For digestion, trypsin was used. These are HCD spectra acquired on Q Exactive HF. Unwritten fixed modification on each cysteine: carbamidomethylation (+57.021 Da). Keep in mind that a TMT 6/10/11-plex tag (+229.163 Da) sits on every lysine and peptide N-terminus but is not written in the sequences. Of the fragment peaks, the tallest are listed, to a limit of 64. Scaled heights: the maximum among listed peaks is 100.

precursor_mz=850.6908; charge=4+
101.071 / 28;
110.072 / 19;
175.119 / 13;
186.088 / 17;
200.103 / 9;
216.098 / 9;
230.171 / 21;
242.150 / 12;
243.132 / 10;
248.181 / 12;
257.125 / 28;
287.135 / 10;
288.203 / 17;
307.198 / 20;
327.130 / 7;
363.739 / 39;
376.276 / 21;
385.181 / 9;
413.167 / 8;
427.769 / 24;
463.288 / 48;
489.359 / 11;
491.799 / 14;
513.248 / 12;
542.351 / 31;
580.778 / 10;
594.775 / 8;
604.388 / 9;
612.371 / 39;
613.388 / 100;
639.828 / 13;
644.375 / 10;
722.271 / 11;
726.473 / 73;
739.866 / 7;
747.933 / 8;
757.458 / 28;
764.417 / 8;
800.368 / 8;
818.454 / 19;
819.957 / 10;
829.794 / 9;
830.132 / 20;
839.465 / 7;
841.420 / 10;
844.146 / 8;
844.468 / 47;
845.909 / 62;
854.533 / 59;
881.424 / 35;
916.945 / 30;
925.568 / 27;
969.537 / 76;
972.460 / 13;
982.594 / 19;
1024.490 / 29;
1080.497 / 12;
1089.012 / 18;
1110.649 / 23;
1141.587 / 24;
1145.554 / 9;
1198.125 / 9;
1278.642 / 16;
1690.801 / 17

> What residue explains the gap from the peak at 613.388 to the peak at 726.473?
Between the peaks lies a gap of 113.085, matching leucine or isoleucine (L/I), for which the residue mass is 113.084.

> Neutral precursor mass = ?
It comes to 3398.734 Da, via (m/z − 1.00728) × 4.

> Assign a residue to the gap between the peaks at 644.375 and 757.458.
The distance between the peaks is 113.083, which fits the residue mass of leucine or isoleucine (L/I), 113.084.

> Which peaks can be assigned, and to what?
101.07 [imm(Q)] | 110.07 [imm(H)] | 175.12 [y1] | 186.09 [GQ internal] | 200.10 [QA internal] | 216.10 [SQ internal] | 230.17 [intact tag] | 242.15 [LQ internal] | 243.13 [LE internal] | 257.13 [QAG internal] | 287.14 [SQA internal] | 288.20 [y2] | 385.18 [QAGQ internal] | 413.17 [APDE internal] | 542.35 [b3] | 613.39 [b4] | 639.83 [y12^2] | 644.38 [y6] | 726.47 [b5] | 739.87 [y14^2] | 757.46 [y7] | 845.91 [y16^2] | 854.53 [b6] | 881.42 [y17^2] | 916.95 [y18^2] | 925.57 [b7] | 969.54 [y9] | 972.46 [y19-NH3^2] | 982.59 [b8] | 1024.49 [y20^2] | 1080.50 [y21-NH3^2] | 1089.01 [y21^2] | 1110.65 [b9] | 1141.59 [y11] | 1145.55 [y22^2] | 1278.64 [y12] | 1690.80 [y16]

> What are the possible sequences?
ALQALQAGQLESQAAPDEAHGDPDLGAVELR (prob. 0.99)